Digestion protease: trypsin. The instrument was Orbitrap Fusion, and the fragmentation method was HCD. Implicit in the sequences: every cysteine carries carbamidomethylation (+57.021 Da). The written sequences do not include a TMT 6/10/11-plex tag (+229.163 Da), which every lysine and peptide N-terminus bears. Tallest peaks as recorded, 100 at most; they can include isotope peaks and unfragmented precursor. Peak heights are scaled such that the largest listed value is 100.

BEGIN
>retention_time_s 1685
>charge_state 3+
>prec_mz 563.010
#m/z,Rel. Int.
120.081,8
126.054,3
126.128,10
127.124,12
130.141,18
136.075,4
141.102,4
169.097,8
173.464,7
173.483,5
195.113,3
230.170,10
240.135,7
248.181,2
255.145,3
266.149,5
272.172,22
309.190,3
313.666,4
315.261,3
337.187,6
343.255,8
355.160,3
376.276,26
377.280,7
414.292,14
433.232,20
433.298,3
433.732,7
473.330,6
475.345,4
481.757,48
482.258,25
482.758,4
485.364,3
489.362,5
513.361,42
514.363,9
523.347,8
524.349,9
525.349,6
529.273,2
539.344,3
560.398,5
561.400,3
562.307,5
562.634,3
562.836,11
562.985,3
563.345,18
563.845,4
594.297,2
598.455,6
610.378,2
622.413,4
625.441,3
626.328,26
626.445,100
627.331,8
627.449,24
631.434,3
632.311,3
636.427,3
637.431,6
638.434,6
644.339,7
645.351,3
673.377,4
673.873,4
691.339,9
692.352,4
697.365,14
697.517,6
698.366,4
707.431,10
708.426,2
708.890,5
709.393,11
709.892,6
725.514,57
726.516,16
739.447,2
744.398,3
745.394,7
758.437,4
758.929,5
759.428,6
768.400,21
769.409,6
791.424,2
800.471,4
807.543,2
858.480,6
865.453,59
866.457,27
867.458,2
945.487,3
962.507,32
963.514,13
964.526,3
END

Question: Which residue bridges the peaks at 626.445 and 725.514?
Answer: Difference 99.069, in line with valine (V) (residue mass 99.068).

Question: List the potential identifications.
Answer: LAVLVPPAAPQEPR (secure)

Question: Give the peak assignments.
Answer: reporter 126.128, reporter 127.124, reporter 130.141, PA-CO internal 141.102, PA internal 169.097, PP internal 195.113, whole tag 230.170, PAA internal 240.135, y2-NH3 255.145, PPA internal 266.149, y2 272.172, y5^2+ 313.666, a1 315.261, PPAA internal 337.187, b1 343.255, PQE internal 355.160, b2 414.292, y8^2+ 433.232, y8^2+ M+1 433.732, y9^2+ 481.757, y9^2+ M+1 482.258, y9^2+ M+2 482.758, a3 485.364, b3 513.361, b3 M+1 514.363, y4 529.273, y5 626.328, b4 626.445, y5 M+1 627.331, b4 M+1 627.449, y6 697.365, a5 697.517, y6 M+1 698.366, b5 725.514, b5 M+1 726.516, y7 768.400, y7 M+1 769.409, y8 865.453, y8 M+1 866.457, y8 M+2 867.458, y9-NH3 945.487, y9 962.507, y9 M+1 963.514, y9 M+2 964.526